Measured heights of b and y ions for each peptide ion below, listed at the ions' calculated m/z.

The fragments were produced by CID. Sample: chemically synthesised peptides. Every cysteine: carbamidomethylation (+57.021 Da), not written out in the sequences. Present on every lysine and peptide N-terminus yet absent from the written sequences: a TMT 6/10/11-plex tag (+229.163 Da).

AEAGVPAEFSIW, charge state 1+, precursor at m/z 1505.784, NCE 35
430.250	60	b2
501.287	110	b3
558.308	420	b4
657.377	999	b5
754.430	30	b6
825.467	120	b7
849.414	160	y7
954.509	360	b8
1076.541	10	y10
1101.578	320	b9
1188.610	500	b10
1205.584	10	y11
1301.694	669	b11

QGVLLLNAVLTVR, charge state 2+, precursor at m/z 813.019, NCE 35
274.187	30	y2
329.716	50	y6++
358.229	430	b1
375.235	80	y3
386.737	10	y7++
415.250	440	b2
443.279	20	y8++
488.319	130	y4
499.821	40	y9++
514.319	669	b3
587.388	120	y5
605.898	20	y11++
627.403	769	b4
634.408	30	y12++
658.425	170	y6
740.487	809	b5
772.468	500	y7
853.571	360	b6
885.552	569	y8
967.614	210	b7
998.636	559	y9
1038.651	320	b8
1111.720	999	y10
1137.719	310	b9
1210.788	180	y11
1250.803	280	b10
1267.810	839	y12
1351.851	80	b11
1450.919	40	b12

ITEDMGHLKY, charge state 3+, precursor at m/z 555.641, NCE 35
343.254	42	b1
395.245	416	y4++
423.755	104	y5++
489.276	999	y6++
507.250	750	b7++
539.339	729	y2
546.789	125	y7++
563.792	104	b8++
573.345	62	b3
652.423	625	y3
661.834	42	y9++
688.371	936	b4
742.421	21	b9++
789.482	42	y4
819.412	104	b5
846.503	21	y5
876.433	458	b6

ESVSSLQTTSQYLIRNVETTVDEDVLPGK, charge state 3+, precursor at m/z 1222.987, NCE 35
359.213	30	b1
371.755	10	y5++
376.276	160	y1
429.268	20	y6++
433.297	40	y2
446.245	50	b2
530.350	989	y3
545.313	80	b3
551.303	10	y8++
600.837	30	y9++
632.345	50	b4
643.434	210	y4
651.361	20	y10++
701.885	30	y11++
719.377	120	b5
742.502	280	y5
766.406	30	y12++
815.940	30	y13++
832.461	110	b6
857.529	110	y6
872.962	40	y14++
951.013	100	y15++
960.520	130	b7
962.023	90	b15++
986.572	390	y7
1007.555	80	y16++
1019.044	90	b16++
1061.568	170	b8
1064.097	60	y17++
1068.578	100	b17++
1101.599	170	y8
1133.100	490	b18++
1145.628	150	y18++
1162.615	130	b9
1183.624	200	b19++
1200.667	290	y9
1209.657	20	y19++
1234.147	120	b20++
1249.647	30	b10
1253.174	60	y20++
1283.682	170	b21++
1301.715	50	y10
1303.697	110	y21++
1341.195	989	b22++
1354.221	60	y22++
1377.706	70	b11
1402.763	120	y11
1405.717	120	b23++
1418.250	80	y23++
1463.230	999	b24++
1474.792	80	y24++
1512.764	539	b25++
1518.309	80	y25++
1531.805	60	y12
1540.769	100	b12
1561.825	240	y26++
1569.306	859	b26++
1611.359	40	y27++
1617.833	40	b27++
1630.874	60	y13
1646.343	50	b28++
1653.853	50	b13
1654.875	110	y28++
1744.917	40	y14
1766.937	70	b14
1923.038	10	b15

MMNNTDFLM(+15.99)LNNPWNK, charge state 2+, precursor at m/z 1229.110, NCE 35
376.276	143	y1
490.319	214	y2
492.251	71	b2
606.294	71	b3
720.337	143	b4
773.451	785	y4
821.385	143	b5
869.445	71	y12++
887.494	357	y5
926.467	71	y13++
936.412	999	b6
1001.537	357	y6
1049.008	71	y15++
1083.480	285	b7
1114.621	285	y7
1261.656	143	y8
1343.599	214	b9
1456.684	143	b10
1521.809	214	y10
1684.769	143	b12

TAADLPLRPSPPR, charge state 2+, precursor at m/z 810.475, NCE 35
331.218	30	b1
369.224	30	y3
402.255	40	b2
460.277	10	y8++
473.292	60	b3
516.819	450	y9++
534.324	20	b8++
553.309	140	y5
574.333	10	y10++
588.319	999	b4
626.367	10	b10++
645.370	20	y12++
674.893	20	b11++
701.403	100	b5
709.410	20	y6
723.419	60	b12++
798.456	20	b6
911.540	20	b7
919.547	80	y8
1032.631	669	y9
1067.641	80	b8
1147.658	30	y10
1251.726	30	b10
1445.831	30	b12

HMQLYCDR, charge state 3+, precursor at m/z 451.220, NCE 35
175.119	120	y1
184.118	10	b1++
249.638	50	b2++
290.146	50	y2
307.124	110	y4++
313.668	999	b3++
363.666	50	y5++
367.229	490	b1
370.210	380	b4++
427.695	60	y6++
493.215	120	y7++
498.270	290	b2
531.757	20	b6++
589.270	200	b7++
613.240	579	y4
626.328	629	b3
726.324	410	y5
739.412	70	b4
854.383	40	y6
902.476	10	b5

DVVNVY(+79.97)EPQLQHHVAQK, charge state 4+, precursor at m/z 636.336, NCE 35
337.724	10	y4++
345.197	20	b1
376.276	60	y1
406.253	40	y5++
444.266	70	b2
472.275	789	y10+++
474.782	40	y6++
504.334	80	y2
515.290	50	y11+++
538.812	40	y7++
543.334	200	b3
575.371	150	y3
595.354	180	y8++
596.299	170	y12+++
623.635	70	b13+++
629.322	10	y13+++
656.657	50	b14+++
657.377	350	b4
659.383	40	y9++
667.337	70	y14+++
674.440	50	y4
680.336	90	b15+++
700.359	10	y15+++
707.909	999	y10++
723.023	50	b16+++
756.445	280	b5
772.431	170	y11++
811.499	30	y5
866.419	20	b12++
893.946	420	y12++
934.948	50	b13++
943.480	40	y13++
948.558	20	y6
999.475	80	b6
1000.501	50	y14++
1128.518	170	b7

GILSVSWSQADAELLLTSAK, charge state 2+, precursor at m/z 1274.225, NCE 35
376.276	162	y1
400.276	149	b2
447.313	135	y2
513.360	364	b3
534.345	257	y3
600.392	500	b4
635.393	391	y4
699.460	432	b5
748.477	419	y5
786.492	472	b6
788.443	54	y13++
861.561	324	y6
881.483	40	y14++
924.999	40	y15++
972.572	243	b7
974.645	419	y7
1018.049	81	y17++
1059.604	310	b8
1074.591	40	y18++
1103.687	257	y8
1131.133	67	y19++
1174.724	999	y9
1187.662	432	b9
1258.699	135	b10
1289.751	270	y10
1360.788	702	y11
1373.726	851	b11
1444.763	203	b12
1488.847	230	y12
1573.806	310	b13
1575.879	580	y13
1686.890	243	b14
1761.958	270	y14
1799.974	270	b15
1848.990	526	y15
1913.058	175	b16
1948.059	108	y16

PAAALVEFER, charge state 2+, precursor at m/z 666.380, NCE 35
304.162	50	y2
327.223	30	b1
340.174	20	y5++
396.716	70	y6++
398.260	420	b2
432.235	80	y7++
451.230	709	y3
467.753	60	y8++
469.297	509	b3
503.272	30	y9++
540.334	509	b4
580.273	130	y4
653.418	589	b5
679.341	150	y5
752.487	679	b6
792.425	270	y6
863.462	619	y7
881.529	999	b7
934.499	559	y8
1005.536	140	y9
1028.598	190	b8
1157.640	470	b9

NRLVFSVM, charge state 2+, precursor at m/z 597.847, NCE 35
249.127	60	y2
336.159	20	y3
344.213	50	b1
356.737	90	b4++
426.244	30	y7++
430.271	160	b5++
473.787	979	b6++
483.227	150	y4
500.314	210	b2
523.321	999	b7++
582.296	90	y5
613.398	30	b3
695.380	210	y6
712.467	100	b4
851.481	40	y7
859.535	100	b5
946.567	180	b6
1045.636	110	b7

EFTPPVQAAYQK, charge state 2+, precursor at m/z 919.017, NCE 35
359.213	180	b1
376.276	90	y1
504.334	80	y2
506.281	260	b2
607.329	529	b3
615.856	290	y9++
666.380	10	y10++
667.398	130	y3
704.382	20	b4
738.435	120	y4
739.914	20	y11++
809.472	140	y5
900.503	90	b6
937.530	80	y6
1028.561	70	b7
1036.599	40	y7
1099.599	50	b8
1133.652	130	y8
1170.636	70	b9
1230.704	999	y9
1331.752	130	y10
1333.699	60	b10
1461.758	60	b11
1478.820	90	y11

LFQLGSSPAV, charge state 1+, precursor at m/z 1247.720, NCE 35
490.323	130	b2
618.381	460	b3
630.346	20	y7
731.465	430	b4
758.404	20	y8
788.487	350	b5
875.519	599	b6
905.473	30	y9
962.551	999	b7
1059.604	20	b8
1130.641	420	b9